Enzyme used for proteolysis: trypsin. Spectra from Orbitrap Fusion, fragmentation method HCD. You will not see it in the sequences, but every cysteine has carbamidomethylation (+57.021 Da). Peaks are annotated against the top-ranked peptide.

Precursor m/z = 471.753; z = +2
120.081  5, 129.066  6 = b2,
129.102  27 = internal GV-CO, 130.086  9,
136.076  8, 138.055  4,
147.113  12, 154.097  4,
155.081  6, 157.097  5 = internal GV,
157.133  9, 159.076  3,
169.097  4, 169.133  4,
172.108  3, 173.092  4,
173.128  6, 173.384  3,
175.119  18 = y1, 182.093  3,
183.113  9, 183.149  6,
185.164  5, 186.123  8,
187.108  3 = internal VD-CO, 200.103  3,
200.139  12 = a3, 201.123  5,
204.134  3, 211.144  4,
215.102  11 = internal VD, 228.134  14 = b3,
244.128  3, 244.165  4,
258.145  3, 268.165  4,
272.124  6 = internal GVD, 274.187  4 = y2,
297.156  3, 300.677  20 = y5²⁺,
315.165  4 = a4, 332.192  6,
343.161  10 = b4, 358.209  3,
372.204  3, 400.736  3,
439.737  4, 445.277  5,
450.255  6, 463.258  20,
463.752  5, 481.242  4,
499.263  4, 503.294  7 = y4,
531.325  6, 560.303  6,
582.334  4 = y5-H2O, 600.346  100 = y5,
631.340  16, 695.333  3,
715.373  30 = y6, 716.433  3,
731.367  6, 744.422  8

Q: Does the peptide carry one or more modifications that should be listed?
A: No modification to report.

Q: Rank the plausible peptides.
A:
- AGVDPTQVR | very high, 99%